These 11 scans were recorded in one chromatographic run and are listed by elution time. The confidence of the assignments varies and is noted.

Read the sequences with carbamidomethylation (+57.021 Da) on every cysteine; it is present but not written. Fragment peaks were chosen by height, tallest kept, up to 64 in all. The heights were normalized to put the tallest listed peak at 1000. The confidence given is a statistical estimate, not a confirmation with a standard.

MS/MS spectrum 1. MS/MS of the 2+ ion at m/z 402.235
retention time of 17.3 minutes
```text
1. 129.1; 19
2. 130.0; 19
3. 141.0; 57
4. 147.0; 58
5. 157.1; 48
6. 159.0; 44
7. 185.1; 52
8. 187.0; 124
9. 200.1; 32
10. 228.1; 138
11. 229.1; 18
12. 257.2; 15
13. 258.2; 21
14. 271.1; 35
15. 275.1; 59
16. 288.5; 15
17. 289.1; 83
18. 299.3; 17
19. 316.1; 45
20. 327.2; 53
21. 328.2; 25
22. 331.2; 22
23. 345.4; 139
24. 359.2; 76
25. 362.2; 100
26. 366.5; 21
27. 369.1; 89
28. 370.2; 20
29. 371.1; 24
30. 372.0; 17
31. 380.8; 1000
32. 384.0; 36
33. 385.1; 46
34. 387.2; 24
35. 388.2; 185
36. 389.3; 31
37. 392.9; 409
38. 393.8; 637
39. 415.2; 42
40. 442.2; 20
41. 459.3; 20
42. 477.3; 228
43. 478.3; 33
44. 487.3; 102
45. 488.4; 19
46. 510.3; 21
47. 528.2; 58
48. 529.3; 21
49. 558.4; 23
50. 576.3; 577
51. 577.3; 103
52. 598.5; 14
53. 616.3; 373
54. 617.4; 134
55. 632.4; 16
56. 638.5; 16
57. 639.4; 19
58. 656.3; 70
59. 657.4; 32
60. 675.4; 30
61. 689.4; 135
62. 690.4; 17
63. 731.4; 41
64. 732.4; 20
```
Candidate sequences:
1) (carb)-AIVDSKK: favoured
Ion assignments:
y1+ 147.0
a2+ 200.1
b2+ 228.1
y2-NH3+ 258.2
y2+ 275.1
y5++ 289.1
b3+ 327.2
y6++ 345.4
y3+ 362.2
p-H2O++ 392.9
b4+ 442.2
y4+ 477.3
y4+ isotope 478.3
b5+ 529.3
y5-H2O+ 558.4
y5+ 576.3
y5+ isotope 577.3
y6+ 689.4
y6+ isotope 690.4

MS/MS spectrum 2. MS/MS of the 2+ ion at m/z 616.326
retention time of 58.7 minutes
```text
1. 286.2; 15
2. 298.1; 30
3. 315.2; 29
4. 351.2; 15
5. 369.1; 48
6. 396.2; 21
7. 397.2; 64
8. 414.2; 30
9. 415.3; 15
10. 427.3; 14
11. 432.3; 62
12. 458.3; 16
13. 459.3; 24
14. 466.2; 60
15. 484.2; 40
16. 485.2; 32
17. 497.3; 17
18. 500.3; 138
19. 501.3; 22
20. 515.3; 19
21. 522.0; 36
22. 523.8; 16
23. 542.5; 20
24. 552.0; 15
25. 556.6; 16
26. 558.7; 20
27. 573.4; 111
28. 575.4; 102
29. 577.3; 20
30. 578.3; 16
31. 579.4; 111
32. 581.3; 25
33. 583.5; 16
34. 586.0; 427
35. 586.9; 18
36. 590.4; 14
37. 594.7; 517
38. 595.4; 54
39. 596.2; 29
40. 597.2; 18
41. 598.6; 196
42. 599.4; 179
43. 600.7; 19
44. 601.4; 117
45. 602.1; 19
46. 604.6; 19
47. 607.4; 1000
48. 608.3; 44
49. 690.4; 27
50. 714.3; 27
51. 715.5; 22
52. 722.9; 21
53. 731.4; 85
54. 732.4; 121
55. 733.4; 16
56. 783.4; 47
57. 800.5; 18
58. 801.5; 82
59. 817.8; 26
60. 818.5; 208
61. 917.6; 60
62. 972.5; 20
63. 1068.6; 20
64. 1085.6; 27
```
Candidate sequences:
1) QGEVSIWNK(carb)K: probable
Theoretical neutral mass: 1230.6357 Da
Order not shown by the fragments: Q1-E3, I6-W7, N8-K10
Ion assignments:
b3-NH3+ 298.1
b3+ 315.2
b4-H2O+ 396.2
b4-NH3+ 397.2
y3+ 432.3
y7++ 459.3
b5-NH3+ 484.2
y4-NH3+ 601.4
p-H2O++ 607.4
y5+ 731.4
b7-NH3+ 783.4
y6-NH3+ 801.5
y6+ 818.5
y7+ 917.6

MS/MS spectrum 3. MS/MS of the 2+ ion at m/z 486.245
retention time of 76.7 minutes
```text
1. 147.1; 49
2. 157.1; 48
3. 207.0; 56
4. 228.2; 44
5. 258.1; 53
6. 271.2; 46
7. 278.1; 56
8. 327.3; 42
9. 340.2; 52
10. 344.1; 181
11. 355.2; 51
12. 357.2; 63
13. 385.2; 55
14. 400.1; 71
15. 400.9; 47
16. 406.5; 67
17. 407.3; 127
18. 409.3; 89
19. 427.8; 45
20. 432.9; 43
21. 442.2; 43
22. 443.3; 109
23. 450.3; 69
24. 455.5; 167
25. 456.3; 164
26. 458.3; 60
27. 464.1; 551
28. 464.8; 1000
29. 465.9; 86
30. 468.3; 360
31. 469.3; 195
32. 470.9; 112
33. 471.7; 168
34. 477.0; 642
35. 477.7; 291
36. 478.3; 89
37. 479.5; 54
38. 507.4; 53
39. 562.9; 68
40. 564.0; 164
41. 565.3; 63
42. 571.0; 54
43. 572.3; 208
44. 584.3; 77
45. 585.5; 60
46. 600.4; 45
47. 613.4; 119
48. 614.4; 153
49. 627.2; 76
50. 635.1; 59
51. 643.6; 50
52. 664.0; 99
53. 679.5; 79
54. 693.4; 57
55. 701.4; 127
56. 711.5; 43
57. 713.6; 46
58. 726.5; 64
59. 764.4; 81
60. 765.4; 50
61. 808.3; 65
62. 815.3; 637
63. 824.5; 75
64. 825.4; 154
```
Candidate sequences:
1) (carb)-LNEYYVK: probable
Theoretical neutral mass: 970.4760 Da
Order not shown by the fragments: none
Ion assignments:
y1+ 147.1
b1+ 157.1
y2-H2O+ 228.2
b2+ 271.2
y3+ 409.3
p-H2O++ 477.0
y4+ 572.3
y5+ 701.4
b5+ 726.5
b6-NH3+ 808.3
y6+ 815.3
b6+ 825.4

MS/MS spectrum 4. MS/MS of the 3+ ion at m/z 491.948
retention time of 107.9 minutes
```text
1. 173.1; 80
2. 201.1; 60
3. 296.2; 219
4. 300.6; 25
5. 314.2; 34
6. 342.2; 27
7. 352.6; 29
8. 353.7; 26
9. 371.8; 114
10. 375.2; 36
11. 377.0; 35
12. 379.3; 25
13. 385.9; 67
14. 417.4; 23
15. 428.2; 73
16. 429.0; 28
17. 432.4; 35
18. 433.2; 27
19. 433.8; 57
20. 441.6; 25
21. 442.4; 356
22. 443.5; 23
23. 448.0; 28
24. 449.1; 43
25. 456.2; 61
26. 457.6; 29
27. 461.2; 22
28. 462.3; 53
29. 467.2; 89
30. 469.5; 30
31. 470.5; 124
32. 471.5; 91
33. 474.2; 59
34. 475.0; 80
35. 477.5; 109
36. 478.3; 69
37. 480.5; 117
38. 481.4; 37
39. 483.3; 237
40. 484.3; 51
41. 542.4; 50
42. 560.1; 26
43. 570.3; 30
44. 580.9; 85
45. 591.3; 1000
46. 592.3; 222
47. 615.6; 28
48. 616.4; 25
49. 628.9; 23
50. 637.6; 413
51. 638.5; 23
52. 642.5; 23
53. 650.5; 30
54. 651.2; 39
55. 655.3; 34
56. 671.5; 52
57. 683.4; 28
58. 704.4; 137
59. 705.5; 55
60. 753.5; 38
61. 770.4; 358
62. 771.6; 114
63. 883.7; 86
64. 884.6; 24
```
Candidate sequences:
1) SLIGK(carb)EVLPFEAK: favoured
Ion assignments:
a2+ 173.1
b3-H2O+ or y5++ 296.2
b3+ 314.2
b7++ 385.9
b8++ 442.4
y8++ 467.2
b5+ 542.4
y10++ 580.9
y5+ 591.3
y5+ isotope 592.3
y11++ 637.6
b6+ 671.5
y6+ 704.4
y6+ isotope 705.5
b7+ 770.4
b8+ 883.7
b8+ isotope 884.6

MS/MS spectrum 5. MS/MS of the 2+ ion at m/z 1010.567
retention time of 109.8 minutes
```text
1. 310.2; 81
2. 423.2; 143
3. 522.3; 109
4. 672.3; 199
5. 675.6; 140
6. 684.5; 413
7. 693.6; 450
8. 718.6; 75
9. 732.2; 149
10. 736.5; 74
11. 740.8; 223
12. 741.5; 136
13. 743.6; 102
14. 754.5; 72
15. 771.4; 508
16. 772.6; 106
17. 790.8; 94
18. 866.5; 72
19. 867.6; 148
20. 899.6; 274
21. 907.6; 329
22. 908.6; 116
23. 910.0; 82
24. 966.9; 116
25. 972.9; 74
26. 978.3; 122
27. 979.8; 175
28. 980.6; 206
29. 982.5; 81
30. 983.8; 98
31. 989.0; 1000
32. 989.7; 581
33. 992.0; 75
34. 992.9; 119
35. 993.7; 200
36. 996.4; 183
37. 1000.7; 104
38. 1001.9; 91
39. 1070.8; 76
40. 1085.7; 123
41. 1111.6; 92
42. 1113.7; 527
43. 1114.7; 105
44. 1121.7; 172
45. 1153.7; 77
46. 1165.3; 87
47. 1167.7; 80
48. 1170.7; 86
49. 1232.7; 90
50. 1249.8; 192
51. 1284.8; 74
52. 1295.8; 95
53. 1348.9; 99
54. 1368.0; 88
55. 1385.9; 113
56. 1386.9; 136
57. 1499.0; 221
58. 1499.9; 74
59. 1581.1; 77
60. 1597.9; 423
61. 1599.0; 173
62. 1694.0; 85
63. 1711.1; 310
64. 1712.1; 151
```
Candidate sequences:
1) (carb)-GSRSQLVQTIGNTIVLYK: probable
Theoretical neutral mass: 2019.1113 Da
Order not shown by the fragments: G1-L6, Y17-K18
Ion assignments:
y2+ 310.2
y3+ 423.2
y4+ 522.3
b6+ 672.3
b13-H2O++ 684.5
b13++ 693.6
y6-H2O+ 718.6
y6+ 736.5
b7-NH3+ 754.5
b7+ 771.4
b7+ isotope 772.6
b8+ 899.6
y8+ 907.6
y8+ isotope 908.6
b9-H2O+ 982.5
b9+ 1000.7
a10+ 1085.7
b10+ 1113.7
b10+ isotope 1114.7
y10+ 1121.7
b11-NH3+ 1153.7
b11+ 1170.7
y11-NH3+ 1232.7
y11+ 1249.8
b12+ 1284.8
y12+ 1348.9
b13+ 1385.9
b14+ 1499.0
b14+ isotope 1499.9
b15-NH3+ 1581.1
b15+ 1597.9
b15+ isotope 1599.0
b16-NH3+ 1694.0
b16+ 1711.1
b16+ isotope 1712.1

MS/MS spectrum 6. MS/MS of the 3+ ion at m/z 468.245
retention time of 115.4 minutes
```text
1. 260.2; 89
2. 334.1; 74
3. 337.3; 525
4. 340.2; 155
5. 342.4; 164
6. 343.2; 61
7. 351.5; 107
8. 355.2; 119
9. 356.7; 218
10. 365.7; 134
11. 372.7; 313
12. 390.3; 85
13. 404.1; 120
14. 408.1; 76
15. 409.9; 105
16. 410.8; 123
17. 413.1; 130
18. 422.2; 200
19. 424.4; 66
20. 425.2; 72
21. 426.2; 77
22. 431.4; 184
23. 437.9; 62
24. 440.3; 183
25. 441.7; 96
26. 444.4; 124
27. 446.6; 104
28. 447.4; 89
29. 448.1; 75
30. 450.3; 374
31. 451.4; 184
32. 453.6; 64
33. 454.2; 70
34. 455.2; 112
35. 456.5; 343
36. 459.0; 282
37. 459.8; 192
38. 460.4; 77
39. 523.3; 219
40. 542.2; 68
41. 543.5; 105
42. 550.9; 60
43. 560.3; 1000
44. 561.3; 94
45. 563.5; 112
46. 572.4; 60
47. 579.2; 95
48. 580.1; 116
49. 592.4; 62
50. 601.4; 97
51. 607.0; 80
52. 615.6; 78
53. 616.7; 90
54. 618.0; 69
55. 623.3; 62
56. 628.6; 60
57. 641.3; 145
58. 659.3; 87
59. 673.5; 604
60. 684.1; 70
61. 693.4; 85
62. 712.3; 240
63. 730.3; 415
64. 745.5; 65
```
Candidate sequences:
1) EDLDWAIEK(carb)IK: probable
2) EDLDWAIEKIK(carb): outside chance
Same sequence; the site is what is uncertain.
Theoretical neutral mass: 1401.7140 Da
Order not shown by the fragments: E1-D2, D4-W5, I10-K11
Ion assignments for the leading candidate:
y2+ 260.2
y5++ 337.3
b3-H2O+ 340.2
b6++ 365.7
y6++ 372.7
b7++ 422.2
y3+ 431.4
b4-H2O+ 455.2
y8++ 523.3
y4+ 560.3
y4+ isotope 561.3
b9++ 572.4
y9++ 580.1
b5+ 659.3
y5+ 673.5
b6+ 730.3

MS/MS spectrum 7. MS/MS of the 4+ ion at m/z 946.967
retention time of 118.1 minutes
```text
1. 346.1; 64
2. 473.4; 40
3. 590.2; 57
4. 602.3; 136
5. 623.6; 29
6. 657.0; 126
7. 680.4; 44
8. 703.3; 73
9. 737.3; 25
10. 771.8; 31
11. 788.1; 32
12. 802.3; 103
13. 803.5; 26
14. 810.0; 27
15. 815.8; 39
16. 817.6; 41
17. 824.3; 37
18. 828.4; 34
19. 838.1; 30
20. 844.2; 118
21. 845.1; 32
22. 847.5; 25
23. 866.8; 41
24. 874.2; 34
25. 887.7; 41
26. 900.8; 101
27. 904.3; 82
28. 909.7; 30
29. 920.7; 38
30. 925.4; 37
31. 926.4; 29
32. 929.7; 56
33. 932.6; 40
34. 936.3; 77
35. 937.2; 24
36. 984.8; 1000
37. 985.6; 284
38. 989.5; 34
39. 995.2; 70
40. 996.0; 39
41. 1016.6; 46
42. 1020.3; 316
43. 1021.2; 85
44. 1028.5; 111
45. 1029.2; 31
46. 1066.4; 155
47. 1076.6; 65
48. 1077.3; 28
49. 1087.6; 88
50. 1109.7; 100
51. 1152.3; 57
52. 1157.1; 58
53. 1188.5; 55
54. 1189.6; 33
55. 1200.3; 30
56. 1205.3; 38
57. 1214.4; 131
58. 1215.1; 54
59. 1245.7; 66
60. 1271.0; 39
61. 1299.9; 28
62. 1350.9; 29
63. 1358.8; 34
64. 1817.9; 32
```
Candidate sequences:
1) (carb)-ECQELVERTGIDCLAPALGSVHGPYKGEPNLGFK: probable
Theoretical neutral mass: 3783.8349 Da
Order not shown by the fragments: E1-E4, E7-R8, G19-Y25, K26-K34
Ion assignments:
b4+ 590.2
y19+++ 657.0
b5+ 703.3
b12++ 737.3
b6+ 802.3
b6+ isotope 803.5
b13++ 817.6
y16++ 844.2
y17++ 900.8
b15++ 909.7
y18++ 936.3
y19++ 984.8
y9+ 989.5
y20++ 1020.3
y29+++ 1028.5
y21++ 1076.6
b8+ 1087.6
b9+ 1188.5
b9+ isotope 1189.6
y23++ 1214.4
b10+ 1245.7
y24++ 1271.0
b11+ 1358.8
b15+ 1817.9

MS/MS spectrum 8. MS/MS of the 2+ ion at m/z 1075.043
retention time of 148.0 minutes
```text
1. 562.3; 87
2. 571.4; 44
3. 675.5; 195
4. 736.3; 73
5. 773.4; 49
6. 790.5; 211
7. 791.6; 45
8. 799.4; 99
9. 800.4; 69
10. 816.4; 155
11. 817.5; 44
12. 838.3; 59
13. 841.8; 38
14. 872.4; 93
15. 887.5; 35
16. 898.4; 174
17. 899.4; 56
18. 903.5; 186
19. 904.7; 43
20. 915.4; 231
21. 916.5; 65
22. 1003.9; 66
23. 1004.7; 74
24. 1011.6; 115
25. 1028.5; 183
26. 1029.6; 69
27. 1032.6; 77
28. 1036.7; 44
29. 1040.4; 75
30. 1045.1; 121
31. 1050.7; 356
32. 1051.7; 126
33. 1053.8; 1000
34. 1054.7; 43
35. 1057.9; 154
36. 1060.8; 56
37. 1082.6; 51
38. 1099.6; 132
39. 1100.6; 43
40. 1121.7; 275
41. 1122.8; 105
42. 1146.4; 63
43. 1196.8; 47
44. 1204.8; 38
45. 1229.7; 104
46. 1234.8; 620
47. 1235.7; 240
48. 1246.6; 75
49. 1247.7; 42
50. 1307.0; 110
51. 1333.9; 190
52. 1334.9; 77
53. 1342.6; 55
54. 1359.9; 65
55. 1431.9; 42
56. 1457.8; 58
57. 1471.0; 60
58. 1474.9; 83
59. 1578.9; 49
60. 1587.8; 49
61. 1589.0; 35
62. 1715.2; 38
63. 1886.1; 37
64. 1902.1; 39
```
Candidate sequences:
1) (carb)-VYEDEHVLAFLDISQVTK: favoured
Ion assignments:
y5+ 562.3
y6+ 675.5
y7-NH3+ 773.4
y7+ 790.5
y7+ isotope 791.6
b6-NH3+ 799.4
b6+ 816.4
b6+ isotope 817.5
a7+ 887.5
b7-NH3+ 898.4
b7-NH3+ isotope 899.4
y8+ 903.5
b7+ 915.4
b7+ isotope 916.5
b8+ 1028.5
b8+ isotope 1029.6
y9-H2O+ 1032.6
y9+ 1050.7
y9+ isotope 1051.7
b9-NH3+ 1082.6
b9+ 1099.6
b9+ isotope 1100.6
y10+ 1121.7
y10+ isotope 1122.8
y11+ 1234.8
y11+ isotope 1235.7
b10+ 1246.6
b10+ isotope 1247.7
y12+ 1333.9
y12+ isotope 1334.9
y13+ 1471.0
b12+ 1474.9
b13+ 1587.8
b16+ 1902.1

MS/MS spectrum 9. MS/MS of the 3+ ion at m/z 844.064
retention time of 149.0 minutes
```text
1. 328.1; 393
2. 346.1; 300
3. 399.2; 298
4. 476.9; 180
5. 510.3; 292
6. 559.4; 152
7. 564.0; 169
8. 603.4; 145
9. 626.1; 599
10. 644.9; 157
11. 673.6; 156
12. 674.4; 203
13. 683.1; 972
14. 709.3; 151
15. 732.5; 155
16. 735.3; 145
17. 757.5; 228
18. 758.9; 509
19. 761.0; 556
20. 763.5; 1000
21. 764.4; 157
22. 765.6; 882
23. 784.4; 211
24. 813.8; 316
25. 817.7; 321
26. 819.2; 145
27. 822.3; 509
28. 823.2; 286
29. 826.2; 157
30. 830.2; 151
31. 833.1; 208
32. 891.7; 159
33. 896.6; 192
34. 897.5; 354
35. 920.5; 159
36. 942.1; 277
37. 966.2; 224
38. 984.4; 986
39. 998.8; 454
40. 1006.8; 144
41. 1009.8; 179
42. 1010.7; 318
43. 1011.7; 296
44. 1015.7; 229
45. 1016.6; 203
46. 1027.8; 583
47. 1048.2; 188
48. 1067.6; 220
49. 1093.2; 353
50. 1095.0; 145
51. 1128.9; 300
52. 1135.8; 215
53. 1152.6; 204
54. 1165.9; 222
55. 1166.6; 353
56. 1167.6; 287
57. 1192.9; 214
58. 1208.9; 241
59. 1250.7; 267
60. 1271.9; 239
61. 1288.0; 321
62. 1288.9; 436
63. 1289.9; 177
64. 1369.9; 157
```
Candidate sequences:
1) (carb)-ACAMSGYLLGVNPFDQPGVEAYK: probable
Theoretical neutral mass: 2529.1668 Da
Order not shown by the fragments: G6-Y7, P13-Q16, P17-V19, E20-Y22
Ion assignments:
b3-H2O+ 328.1
b3+ 346.1
y4+ 510.3
y11++ 626.1
y12++ 683.1
y13++ 732.5
y14++ 761.0
y7+ 763.5
y7+ isotope 764.4
b7+ 784.4
y15++ 817.7
b8+ 897.5
y18++ 984.4
y19++ 1027.8
b10+ 1067.6
y20++ 1093.2
y21++ 1128.9
b11+ 1166.6
b11+ isotope 1167.6
b22++ 1192.9
y22++ 1208.9
y11+ 1250.7

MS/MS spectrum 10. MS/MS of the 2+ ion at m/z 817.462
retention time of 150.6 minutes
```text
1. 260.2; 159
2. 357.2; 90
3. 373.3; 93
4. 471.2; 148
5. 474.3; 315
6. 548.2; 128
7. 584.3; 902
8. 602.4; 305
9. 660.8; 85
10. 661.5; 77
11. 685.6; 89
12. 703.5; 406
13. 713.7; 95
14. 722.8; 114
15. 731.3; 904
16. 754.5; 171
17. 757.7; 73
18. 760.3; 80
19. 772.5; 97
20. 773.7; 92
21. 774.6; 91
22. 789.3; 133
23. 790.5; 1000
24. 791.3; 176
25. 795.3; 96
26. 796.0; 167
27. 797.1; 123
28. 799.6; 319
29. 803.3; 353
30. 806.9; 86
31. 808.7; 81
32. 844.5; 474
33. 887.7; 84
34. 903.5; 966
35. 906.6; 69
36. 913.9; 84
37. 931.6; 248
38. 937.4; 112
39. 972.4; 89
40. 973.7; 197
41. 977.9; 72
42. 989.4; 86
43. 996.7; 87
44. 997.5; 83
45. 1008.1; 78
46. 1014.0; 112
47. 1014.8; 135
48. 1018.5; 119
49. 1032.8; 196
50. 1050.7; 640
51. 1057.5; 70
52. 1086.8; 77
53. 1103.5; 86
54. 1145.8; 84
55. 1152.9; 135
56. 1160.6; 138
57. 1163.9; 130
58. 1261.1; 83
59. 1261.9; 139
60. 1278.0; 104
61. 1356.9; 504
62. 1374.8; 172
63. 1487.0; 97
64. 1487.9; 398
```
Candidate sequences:
1) (carb)-EALNLFLSTQTIIK: probable
Theoretical neutral mass: 1632.9087 Da
Order not shown by the fragments: E1-L3
Ion assignments:
y2+ 260.2
b3+ 357.2
y3+ 373.3
b4+ 471.2
y4+ 474.3
b5+ 584.3
y5+ 602.4
y6+ 703.5
b6+ 731.3
y7-H2O+ 772.5
y7+ 790.5
p-H2O++ 808.7
b7+ 844.5
y8+ 903.5
b8+ 931.6
y9+ 1050.7
y10-H2O+ 1145.8
b10+ 1160.6
y10+ 1163.9
b12+ 1374.8
b13+ 1487.9

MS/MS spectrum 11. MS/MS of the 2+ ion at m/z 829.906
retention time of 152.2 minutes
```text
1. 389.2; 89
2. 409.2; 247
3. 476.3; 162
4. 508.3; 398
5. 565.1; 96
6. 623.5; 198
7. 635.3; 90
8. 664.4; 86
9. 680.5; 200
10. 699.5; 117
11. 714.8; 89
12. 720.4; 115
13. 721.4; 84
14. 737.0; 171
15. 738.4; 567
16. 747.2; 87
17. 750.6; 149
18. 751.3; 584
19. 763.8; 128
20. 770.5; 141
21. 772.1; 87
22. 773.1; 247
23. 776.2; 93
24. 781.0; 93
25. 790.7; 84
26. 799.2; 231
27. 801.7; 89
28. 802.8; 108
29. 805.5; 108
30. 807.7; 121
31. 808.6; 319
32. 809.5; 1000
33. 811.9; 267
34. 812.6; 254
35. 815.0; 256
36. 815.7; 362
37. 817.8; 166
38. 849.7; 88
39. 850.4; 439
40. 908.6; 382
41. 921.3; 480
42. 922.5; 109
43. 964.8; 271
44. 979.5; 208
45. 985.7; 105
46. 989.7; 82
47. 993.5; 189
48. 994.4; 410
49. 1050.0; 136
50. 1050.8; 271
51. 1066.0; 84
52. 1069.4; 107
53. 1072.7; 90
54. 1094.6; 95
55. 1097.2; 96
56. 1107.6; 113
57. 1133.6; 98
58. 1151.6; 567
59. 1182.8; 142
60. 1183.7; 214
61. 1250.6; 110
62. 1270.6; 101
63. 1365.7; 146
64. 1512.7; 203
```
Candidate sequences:
1) (carb)-AFFVGDAVADFSLEK: probable
Theoretical neutral mass: 1657.7988 Da
Order not shown by the fragments: L13-E14
Ion assignments:
y3+ 389.2
b3+ 409.2
y4+ 476.3
b4+ 508.3
y5+ 623.5
y13++ 699.5
y6-H2O+ 720.4
y6+ 738.4
b7+ 751.3
y14++ 773.1
y7+ 809.5
b8+ 850.4
y8+ 908.6
b9+ 921.3
b9+ isotope 922.5
y9+ 979.5
y10+ 1094.6
y11-H2O+ 1133.6
y11+ 1151.6
b11+ 1183.7
y12+ 1250.6
b12+ 1270.6
b13-H2O+ 1365.7
b14+ 1512.7

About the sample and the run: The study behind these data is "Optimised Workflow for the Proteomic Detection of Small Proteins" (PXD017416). Material from Bacillus subtilis subsp. subtilis str. 168 was analysed. The sample: strain: 168 trp+; material: cells; extract: Lys-C digest; method: LTQ Orbitrap Elite, CID. Note that fragmentation was by CID. Fragment tolerance: 0.5 m/z.